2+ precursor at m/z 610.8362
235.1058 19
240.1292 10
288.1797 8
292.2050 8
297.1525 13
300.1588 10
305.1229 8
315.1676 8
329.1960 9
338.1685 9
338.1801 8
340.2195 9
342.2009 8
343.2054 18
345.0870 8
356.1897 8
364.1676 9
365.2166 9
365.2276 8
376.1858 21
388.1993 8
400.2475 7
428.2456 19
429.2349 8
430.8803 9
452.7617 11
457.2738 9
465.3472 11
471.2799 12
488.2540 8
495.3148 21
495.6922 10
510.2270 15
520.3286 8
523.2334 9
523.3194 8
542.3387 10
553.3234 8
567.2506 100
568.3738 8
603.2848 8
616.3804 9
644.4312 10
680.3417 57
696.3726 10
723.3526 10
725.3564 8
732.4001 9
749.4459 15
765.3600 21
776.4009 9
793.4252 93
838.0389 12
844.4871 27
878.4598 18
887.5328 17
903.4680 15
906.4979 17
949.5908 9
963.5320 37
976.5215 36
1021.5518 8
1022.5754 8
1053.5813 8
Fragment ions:
567.2506	y5
793.4252	y7
680.3417	y6
963.5320	y9
428.2456	b5
906.4979	y8
510.2270	y4
297.1525	b4-18
776.4009	y7-17
338.1801	y2
315.1676	b4
523.3194	b6-18
Proposed peptides:
  GSLGILLGGDYR [secure]
Modified residues: none
Elemental formula: C54H89N15O17
Matched intensity: 39%
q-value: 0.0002
Protein's organism: Homo sapiens
Neutral mass: 1219.658 Da

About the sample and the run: The biological source of the sample is Homo sapiens. FreeStyle 293-F lysates; anti-FLAG (or streptavidin) enrichment on AssayMap Bravo; reduction, alkylation, trypsin/Lys-C digest; nanoElute C18 80 min gradient on timsTOF Pro, DDA-PASEF and DIA-PASEF; Mascot search and Skyline quantification. Sample details: strain: FreeStyle 293-F; material: cells; treatment: biotinylated GCGR agonist; dose: 1 µM; time: 10 min. Proteolytic enzyme: trypsin.